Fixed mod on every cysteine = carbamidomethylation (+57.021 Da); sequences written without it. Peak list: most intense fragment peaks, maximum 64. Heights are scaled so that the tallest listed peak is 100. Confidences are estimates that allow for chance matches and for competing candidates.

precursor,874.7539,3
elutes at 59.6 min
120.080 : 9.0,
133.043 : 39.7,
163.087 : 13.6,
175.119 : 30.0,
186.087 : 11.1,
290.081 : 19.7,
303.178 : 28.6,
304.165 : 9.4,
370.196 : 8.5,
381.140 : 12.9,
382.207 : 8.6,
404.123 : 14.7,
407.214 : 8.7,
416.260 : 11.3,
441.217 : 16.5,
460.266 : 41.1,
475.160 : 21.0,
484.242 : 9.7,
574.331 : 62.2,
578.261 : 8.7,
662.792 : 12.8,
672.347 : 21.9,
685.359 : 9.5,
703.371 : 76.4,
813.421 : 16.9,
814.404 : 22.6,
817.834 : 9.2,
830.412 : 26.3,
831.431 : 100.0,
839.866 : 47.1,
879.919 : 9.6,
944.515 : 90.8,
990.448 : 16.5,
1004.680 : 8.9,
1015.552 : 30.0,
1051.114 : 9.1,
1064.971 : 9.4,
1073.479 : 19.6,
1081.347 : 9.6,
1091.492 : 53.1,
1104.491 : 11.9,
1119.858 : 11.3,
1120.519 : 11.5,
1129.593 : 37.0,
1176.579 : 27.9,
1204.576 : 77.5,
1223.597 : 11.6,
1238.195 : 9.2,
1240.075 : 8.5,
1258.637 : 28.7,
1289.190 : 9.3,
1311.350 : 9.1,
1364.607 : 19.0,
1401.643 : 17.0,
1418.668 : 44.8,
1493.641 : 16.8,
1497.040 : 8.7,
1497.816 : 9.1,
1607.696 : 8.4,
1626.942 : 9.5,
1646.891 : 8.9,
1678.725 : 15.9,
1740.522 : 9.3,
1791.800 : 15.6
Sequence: [Carbamyl]-FLRPDGTCTLCENALQEGTLQR
How sure: secure, 99%
Chemical formula: C108H176N34O38S2; Calculated mass: 2621.2326 Da; Explained intensity: 82%; Source protein: Perforin-1 (PRF1, P14222); Position in protein: 66-87; Neutral mass: 2621.240 Da; Order not shown by the fragments: F1-L2, P4-D5, G6-T7, G18-T19
Matched peaks: y7 831.431, y8 944.515, b10 1204.576, y6 703.371, y5 574.331, b9 1091.492, b14++ 839.866, y12 1418.668, b3 460.266, Imm-C(cam) 133.043, y10 1129.593, y1 175.119, y9 1015.552, y11 1258.637, y2 303.178, a10 1176.579, b7 830.412, y7-NH3 814.404, b5 672.347, int CENA 475.160, int CE 290.081, b9-H2O 1073.479, b11 1364.607, y12-NH3 1401.643, y7-H2O 813.421, b12 1493.641, b8 990.448, b14 1678.725, b15 1791.800, int CEN 404.123, a1 163.087, y3 416.260, int NA 186.087, y6-H2O 685.359, b2 304.165, Imm-F 120.080, y7-H2O++ 407.214, b13 1607.696

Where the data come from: The sample is from Homo sapiens. Digestion of the proteins employed trypsin. The peptide ions were fragmented by HCD.